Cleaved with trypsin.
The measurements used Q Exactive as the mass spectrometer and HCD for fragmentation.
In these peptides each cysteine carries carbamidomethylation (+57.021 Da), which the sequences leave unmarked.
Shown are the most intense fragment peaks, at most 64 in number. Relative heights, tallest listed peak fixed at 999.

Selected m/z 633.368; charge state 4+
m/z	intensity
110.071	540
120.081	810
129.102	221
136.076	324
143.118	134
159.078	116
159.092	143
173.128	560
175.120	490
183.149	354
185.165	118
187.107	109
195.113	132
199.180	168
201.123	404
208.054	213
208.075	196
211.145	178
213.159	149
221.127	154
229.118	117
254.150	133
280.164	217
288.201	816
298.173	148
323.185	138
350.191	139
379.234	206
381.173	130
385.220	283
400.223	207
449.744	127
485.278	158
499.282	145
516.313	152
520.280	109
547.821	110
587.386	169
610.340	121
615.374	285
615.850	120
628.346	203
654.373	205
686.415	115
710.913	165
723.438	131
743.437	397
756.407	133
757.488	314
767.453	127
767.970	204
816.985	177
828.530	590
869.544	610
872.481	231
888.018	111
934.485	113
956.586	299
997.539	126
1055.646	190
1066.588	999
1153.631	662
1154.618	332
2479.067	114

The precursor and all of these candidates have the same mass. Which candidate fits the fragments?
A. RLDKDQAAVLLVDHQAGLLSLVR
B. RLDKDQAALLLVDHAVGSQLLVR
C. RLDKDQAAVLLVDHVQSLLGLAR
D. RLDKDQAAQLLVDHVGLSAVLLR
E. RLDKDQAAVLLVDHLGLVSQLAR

Answer: A

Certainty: firm, 99%
Explained peaks:
immonium H: 110.071
y1: 175.120
b3: 385.220
b8++: 449.744
b9++: 499.282
y5: 587.386
b5-H2O: 610.340
b5: 628.346
y12++: 654.373
y13++: 710.913
b6: 756.407
y7: 757.488
y14++: 767.453
y15++: 816.985
y8: 828.530
y17++: 888.018
y9: 956.586
b9: 997.539